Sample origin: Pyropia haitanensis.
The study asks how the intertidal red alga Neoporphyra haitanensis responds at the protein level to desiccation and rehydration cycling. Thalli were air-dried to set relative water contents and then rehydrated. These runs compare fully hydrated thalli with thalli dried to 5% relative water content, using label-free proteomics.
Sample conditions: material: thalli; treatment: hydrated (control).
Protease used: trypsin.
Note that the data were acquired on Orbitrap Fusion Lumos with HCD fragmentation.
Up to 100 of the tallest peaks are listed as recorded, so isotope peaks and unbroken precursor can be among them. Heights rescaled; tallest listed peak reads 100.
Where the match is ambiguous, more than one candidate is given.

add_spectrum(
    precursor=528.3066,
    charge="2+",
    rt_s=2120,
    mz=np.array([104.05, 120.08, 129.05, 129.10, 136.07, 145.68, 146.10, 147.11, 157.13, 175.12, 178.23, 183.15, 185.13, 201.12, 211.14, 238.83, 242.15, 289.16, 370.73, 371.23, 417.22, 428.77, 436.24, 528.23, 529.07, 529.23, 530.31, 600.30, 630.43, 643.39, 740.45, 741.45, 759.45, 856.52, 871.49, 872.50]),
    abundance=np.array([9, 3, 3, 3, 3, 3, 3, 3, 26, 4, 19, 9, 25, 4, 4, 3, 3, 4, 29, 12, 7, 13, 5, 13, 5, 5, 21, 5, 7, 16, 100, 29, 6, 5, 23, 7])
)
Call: AIMPLIQNR [99%]
Modified residues: none
Intensity explained: 74%
Bond coverage: 7 of 8
Order not fixed by the main ion series: A1-I2
Assigned peaks:
ion	m/z
imm(M)	104.05
a(2)	157.13
y(1)	175.12
PL-CO internal	183.15
b(2)	185.13
PL internal	211.14
y(2)	289.16
y(6)++	370.73
y(6)++ isotope	371.23
y(3)	417.22
y(7)++	436.24
y(4)	530.31
y(5)	643.39
y(6)	740.45
y(6) isotope	741.45
y(7)	871.49